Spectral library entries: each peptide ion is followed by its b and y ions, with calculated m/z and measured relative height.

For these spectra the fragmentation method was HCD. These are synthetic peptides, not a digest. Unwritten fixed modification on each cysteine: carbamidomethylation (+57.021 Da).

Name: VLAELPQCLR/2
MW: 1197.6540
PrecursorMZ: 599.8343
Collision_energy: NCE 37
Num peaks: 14
175.119 10 y1
213.160 39 b2
284.197 13 b3
288.203 2 y2
337.176 13 y5++
393.718 1 y6++
413.239 7 b4
448.234 5 y3
576.292 5 y4
673.345 100 y5
786.429 28 y6
915.472 17 y7
986.509 50 y8
1099.593 4 y9

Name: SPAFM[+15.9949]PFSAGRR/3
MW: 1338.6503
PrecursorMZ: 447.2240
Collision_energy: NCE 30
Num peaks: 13
175.119 16 y1
185.092 33 b2
256.129 16 b3
395.720 69 y7++
403.198 2 b4
459.279 2 y4
469.237 25 y8++
542.771 59 y9++
550.233 2 b5
578.290 100 y10++
626.816 12 y11++
693.379 2 y6
790.432 14 y7

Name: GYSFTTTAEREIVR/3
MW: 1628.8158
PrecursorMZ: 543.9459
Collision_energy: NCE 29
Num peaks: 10
175.119 3 y1
221.092 17 b2
308.124 7 b3
336.711 2 y5++
436.751 2 y7++
487.275 4 y8++
537.799 13 y9++
588.323 41 y10++
661.857 29 y11++
705.373 100 y12++

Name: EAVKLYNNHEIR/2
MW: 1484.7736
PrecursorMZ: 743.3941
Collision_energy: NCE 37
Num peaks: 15
175.119 21 y1
201.087 74 b2
288.203 37 y2
300.155 6 b3
417.246 9 y3
529.773 5 y8++
541.334 13 b5
554.305 15 y4
593.820 17 y9++
599.796 5 b10++
668.347 16 y5
782.390 33 y6
945.454 100 y7
1058.538 98 y8
1186.633 32 y9

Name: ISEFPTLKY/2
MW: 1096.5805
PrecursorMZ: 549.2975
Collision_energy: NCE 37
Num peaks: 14
182.081 30 y1
201.123 39 b2
310.176 84 y2
311.184 19 y5++
330.166 10 b3
423.260 26 y3
449.239 4 y7++
477.234 5 b4
524.308 13 y4
621.361 100 y5
675.335 12 b6
768.429 34 y6
897.472 10 y7
984.504 44 y8

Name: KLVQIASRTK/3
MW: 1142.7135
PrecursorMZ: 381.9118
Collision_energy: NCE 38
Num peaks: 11
147.113 10 y1
242.186 8 b2
246.150 2 y4++
248.160 8 y2
341.255 18 b3
404.262 5 y3
469.313 9 b4
491.294 54 y4
562.331 100 y5
675.415 31 y6
803.473 16 y7

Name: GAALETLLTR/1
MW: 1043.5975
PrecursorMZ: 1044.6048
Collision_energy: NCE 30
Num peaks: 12
175.119 82 y1
200.103 13 b3
276.167 20 y2
313.187 14 b4
389.251 13 y3
442.230 18 b5
502.335 10 y4
543.277 39 b6
603.382 100 y5
656.361 43 b7
769.445 13 b8
870.493 10 b9

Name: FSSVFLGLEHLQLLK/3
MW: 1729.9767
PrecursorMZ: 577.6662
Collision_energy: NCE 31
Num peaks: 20
147.113 29 y1
235.108 33 b2
260.197 22 y2
373.281 6 y3
421.208 6 b4
501.340 10 y4
525.819 45 y9++
582.361 38 y10++
614.424 11 y5
655.895 100 y11++
705.429 20 y12++
748.945 59 y13++
751.482 20 y6
792.461 50 y14++
792.943 37 b14++
880.525 25 y7
993.609 11 y8
1050.631 53 y9
1163.715 16 y10
1310.783 10 y11